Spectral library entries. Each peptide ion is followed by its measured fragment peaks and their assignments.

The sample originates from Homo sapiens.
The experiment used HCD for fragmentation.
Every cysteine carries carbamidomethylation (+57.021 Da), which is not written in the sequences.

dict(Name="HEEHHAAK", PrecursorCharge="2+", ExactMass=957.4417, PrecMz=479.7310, Mz=[110.07, 112.09, 113.07, 115.09, 116.07, 129.07, 129.10, 130.09, 136.08, 138.07, 147.11, 158.09, 175.12, 195.11, 197.13, 209.10, 212.14, 218.15, 221.11, 225.12, 230.15, 239.12, 240.13, 242.15, 249.10, 255.15, 262.14, 267.11, 287.18, 289.19, 294.15, 303.15, 320.17, 321.64, 335.64, 339.20, 357.70, 371.16, 378.14, 396.15, 406.68, 415.24, 416.22, 426.25, 436.26, 437.25, 451.24, 452.21, 456.66, 461.22, 462.21, 465.67, 470.73, 471.67, 501.27, 505.22, 533.21, 642.28, 670.27, 692.35, 714.39, 717.33, 741.31, 821.39], RelativeIntensity=[1000, 121, 45, 96, 141, 26, 395, 147, 54, 40, 270, 25, 123, 45, 184, 65, 93, 150, 27, 141, 77, 70, 25, 84, 47, 338, 51, 120, 25, 104, 144, 85, 149, 42, 232, 218, 66, 287, 53, 51, 97, 53, 301, 47, 253, 72, 27, 125, 74, 62, 87, 107, 128, 62, 56, 45, 153, 52, 42, 71, 47, 39, 64, 95], ion=["H immonium", "", "", "", "", "", "y1-H2O", "y1-NH3", "", "", "y1", "", "", "", "", "int. HA", "", "y2", "", "", "", "a2", "", "", "b2-H2O", "", "", "b2", "", "y3", "", "", "", "", "b5++", "", "", "b6++", "b3-H2O", "b3", "b7++", "", "", "y4", "", "", "", "", "", "", "", "", "parent-H2O++", "", "", "a4", "b4", "a5", "b5", "y6", "", "", "b6", "y7"])
Probability: 99%